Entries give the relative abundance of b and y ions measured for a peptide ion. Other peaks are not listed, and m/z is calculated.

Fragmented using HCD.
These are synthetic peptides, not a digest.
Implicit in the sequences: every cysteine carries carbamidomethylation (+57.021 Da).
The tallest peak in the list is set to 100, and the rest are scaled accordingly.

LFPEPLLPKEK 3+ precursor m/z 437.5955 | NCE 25
147.113: 2 (y1)
251.155: 2 (y4++)
261.160: 30 (b2)
276.155: 2 (y2)
404.250: 2 (y3)
412.766: 63 (y7++)
477.287: 2 (y8++)
501.303: 30 (y4)
525.813: 96 (y9++)
584.308: 2 (b5)
599.348: 9 (y10++)
614.387: 9 (y5)
697.392: 3 (b6)
727.471: 4 (y6)
824.524: 100 (y7)
953.567: 4 (y8)

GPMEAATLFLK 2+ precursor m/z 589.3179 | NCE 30
147.113: 17 (y1)
155.081: 94 (b2)
260.197: 17 (y2)
286.122: 23 (b3)
407.265: 25 (y3)
415.165: 19 (b4)
486.202: 7 (b5)
512.281: 2 (y9++)
520.349: 13 (y4)
557.239: 3 (b6)
560.807: 28 (y10++)
621.397: 25 (y5)
658.286: 2 (b7)
692.434: 58 (y6)
763.471: 100 (y7)
771.371: 2 (b8)
892.514: 95 (y8)
918.439: 1 (b9)
1023.554: 69 (y9)

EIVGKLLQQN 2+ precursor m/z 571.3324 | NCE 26
133.061: 34 (y1)
243.134: 53 (b2)
261.119: 32 (y2)
342.202: 7 (b3)
389.178: 18 (y3)
399.224: 1 (b4)
400.735: 1 (y7++)
441.276: 1 (b8++)
450.269: 23 (y8++)
502.262: 6 (y4)
505.306: 2 (b9++)
527.319: 3 (b5)
615.346: 7 (y5)
640.403: 10 (b6)
743.441: 7 (y6)
753.487: 12 (b7)
800.462: 77 (y7)
881.545: 16 (b8)
899.531: 100 (y8)
1009.604: 6 (b9)

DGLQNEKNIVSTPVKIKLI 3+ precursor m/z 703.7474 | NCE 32
132.102: 54 (y1)
173.056: 8 (b2)
245.186: 40 (y2)
286.140: 40 (b3)
373.281: 28 (y3)
393.193: 4 (b7++)
405.794: 87 (y7++)
414.198: 15 (b4)
450.215: 41 (b8++)
456.318: 13 (y8++)
486.365: 14 (y4)
499.834: 5 (y9++)
506.757: 30 (b9++)
528.241: 6 (b5)
549.368: 7 (y10++)
556.291: 9 (b10++)
599.807: 5 (b11++)
614.460: 31 (y5)
657.284: 21 (b6)
713.528: 8 (y6)
785.379: 25 (b7)
810.581: 61 (y7)
848.522: 5 (y15++)
868.981: 12 (b16++)
899.422: 100 (b8)
911.629: 9 (y8)
933.028: 12 (b17++)
998.661: 36 (y9)
1012.506: 60 (b9)
1097.729: 11 (y10)
1111.574: 9 (b10)

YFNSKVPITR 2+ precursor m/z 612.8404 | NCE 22
175.119: 11 (y1)
311.139: 29 (b2)
425.182: 16 (b3)
457.775: 91 (y8++)
486.303: 100 (y4)
512.214: 20 (b4)
531.309: 38 (y9++)
585.372: 83 (y5)
640.309: 28 (b5)
713.467: 26 (y6)
739.377: 52 (b6)
800.499: 29 (y7)
914.542: 36 (y8)
1050.562: 4 (b9)